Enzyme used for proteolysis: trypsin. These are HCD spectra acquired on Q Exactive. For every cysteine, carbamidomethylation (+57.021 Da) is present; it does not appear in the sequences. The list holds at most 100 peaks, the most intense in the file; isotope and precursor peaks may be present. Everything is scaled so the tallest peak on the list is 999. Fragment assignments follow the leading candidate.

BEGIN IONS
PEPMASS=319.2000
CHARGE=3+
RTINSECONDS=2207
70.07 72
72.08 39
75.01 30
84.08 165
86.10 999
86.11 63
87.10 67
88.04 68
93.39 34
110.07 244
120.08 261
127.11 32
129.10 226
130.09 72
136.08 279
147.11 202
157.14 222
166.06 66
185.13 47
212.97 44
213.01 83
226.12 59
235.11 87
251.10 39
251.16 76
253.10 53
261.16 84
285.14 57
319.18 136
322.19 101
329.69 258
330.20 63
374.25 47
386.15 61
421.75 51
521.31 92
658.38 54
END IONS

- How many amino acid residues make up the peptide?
  Number of residues: 8.

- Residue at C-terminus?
  K, that is, lysine.

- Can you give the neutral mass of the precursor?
  M = (m/z − 1.00728) × 3 = 954.578 Da.

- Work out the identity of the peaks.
  immonium L/I = 86.10, immonium F = 120.08, y5++ = 329.69, immonium H = 110.07, y1-H2O = 129.10, a2 = 157.14, y1 = 147.11, immonium K-NH3 = 84.08, int(ALH) = 322.19, y4 = 521.31, y2 = 261.16, y1-NH3 = 130.09, immonium L/I isotope = 87.10, int(HF) = 285.14, y5 = 658.38, y7++ = 421.75, b2 = 185.13

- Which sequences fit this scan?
  1. LALHFLNK: firm

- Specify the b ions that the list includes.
  b2.

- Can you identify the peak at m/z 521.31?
  The signal at m/z 521.31 is annotated y4: the last 4 residues (FLNK), charge 1+.